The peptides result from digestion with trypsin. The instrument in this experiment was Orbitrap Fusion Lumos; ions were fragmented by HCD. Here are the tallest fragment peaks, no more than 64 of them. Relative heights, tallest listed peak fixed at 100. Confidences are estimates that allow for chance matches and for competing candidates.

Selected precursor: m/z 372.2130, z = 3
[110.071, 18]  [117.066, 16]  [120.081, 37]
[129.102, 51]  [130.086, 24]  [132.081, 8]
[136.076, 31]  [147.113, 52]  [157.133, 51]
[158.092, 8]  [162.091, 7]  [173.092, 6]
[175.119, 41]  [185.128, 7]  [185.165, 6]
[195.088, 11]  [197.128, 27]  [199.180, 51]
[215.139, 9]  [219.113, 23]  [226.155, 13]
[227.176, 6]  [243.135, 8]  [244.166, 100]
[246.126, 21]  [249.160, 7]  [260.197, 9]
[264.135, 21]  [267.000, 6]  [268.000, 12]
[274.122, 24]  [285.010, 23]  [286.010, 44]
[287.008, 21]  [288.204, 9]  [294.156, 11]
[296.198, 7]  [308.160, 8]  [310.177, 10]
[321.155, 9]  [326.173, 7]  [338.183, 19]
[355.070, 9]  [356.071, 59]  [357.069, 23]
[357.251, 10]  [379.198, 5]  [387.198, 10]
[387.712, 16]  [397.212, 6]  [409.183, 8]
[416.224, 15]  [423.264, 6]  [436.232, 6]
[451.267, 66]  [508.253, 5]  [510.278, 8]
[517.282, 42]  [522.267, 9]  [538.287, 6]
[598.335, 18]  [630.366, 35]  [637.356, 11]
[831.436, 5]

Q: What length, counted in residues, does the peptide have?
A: The peptide is 10 residues long.

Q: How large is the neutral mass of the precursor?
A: Result 1113.617 Da; calc: (m/z − 1.00728) × 3.

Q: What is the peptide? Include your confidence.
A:
* AIVGHVDLYK | 99%

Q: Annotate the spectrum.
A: 110.071 is imm(H), 129.102 is y1-H2O, 130.086 is y1-NH3, 136.076 is imm(Y), 147.113 is y1, 157.133 is a2, 185.128 is b2, 294.156 is internal VGH, 310.177 is y2, 379.198 is y6-NH3++, 387.712 is y6++, 409.183 is internal GHVD, 416.224 is y7++, 423.264 is y3, 538.287 is y4, 637.356 is y5, 831.436 is y7

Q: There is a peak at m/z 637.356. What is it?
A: The signal at m/z 637.356 corresponds to y5, namely the last 5 residues (VDLYK), charge 1+.